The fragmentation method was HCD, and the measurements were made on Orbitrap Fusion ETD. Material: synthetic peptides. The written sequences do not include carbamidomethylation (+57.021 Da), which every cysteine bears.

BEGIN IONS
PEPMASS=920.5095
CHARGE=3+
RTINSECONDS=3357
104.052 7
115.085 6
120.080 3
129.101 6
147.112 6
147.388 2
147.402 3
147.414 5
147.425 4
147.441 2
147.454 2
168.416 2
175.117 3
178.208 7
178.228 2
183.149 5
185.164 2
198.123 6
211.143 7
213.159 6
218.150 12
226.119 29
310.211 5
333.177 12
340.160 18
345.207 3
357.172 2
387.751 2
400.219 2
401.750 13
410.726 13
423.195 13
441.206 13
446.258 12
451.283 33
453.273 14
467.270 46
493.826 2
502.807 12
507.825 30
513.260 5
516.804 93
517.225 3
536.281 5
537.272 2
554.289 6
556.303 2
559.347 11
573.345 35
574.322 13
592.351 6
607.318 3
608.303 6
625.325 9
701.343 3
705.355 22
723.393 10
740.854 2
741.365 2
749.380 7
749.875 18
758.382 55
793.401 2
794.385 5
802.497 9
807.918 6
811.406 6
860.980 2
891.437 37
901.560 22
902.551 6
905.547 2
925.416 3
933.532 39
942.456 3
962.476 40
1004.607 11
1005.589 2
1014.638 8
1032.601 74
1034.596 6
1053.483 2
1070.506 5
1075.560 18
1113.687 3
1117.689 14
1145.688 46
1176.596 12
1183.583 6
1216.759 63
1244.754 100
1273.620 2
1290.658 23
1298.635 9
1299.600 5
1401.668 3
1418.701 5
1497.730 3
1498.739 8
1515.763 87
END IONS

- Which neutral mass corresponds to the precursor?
  Subtract 1.00728 from the m/z and multiply the result by 3: 2758.507 Da.

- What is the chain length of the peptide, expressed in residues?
  Residues: 25.

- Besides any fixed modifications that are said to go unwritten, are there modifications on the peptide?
  None to report.

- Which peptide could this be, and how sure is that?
  MPGARPLPLVLVPQNTLAWMQLDAK
Confidence: 99%

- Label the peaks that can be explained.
  104.052  imm. M
129.101  y1-H2O
147.112  y1
183.149  PL-CO internal
185.164  LV-CO internal
198.123  PQ-CO internal
211.143  PL internal
213.159  LV internal
218.150  y2
226.119  PQ internal
310.211  PLV internal
333.177  y3
340.160  PQN internal
357.172  QLD internal
400.219  NTLA internal
410.726  b8^2
441.206  PQNT internal
446.258  y4
467.270  b9^2
513.260  b5
516.804  b10^2
517.225  AWMQ internal
554.289  PQNTL internal
556.303  y5-H2O
573.345  b11^2
574.322  y5
592.351  PGARPL internal
625.325  PQNTLA internal
701.343  y12-NH3^2
705.355  y6
723.393  b7
749.380  y13-H2O^2
749.875  y13-NH3^2
758.382  y13^2
807.918  y14^2
891.437  y7
905.547  a9
933.532  b9
962.476  y8
1004.607  a10
1032.601  b10
1075.560  y9
1117.689  a11
1145.688  b11
1176.596  y10
1216.759  a12
1244.754  b12
1273.620  y11-NH3
1290.658  y11
1401.668  y12-NH3
1418.701  y12
1498.739  y13-NH3
1515.763  y13

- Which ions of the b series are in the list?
  b5, b7, b8, b9, b10, b11 and b12.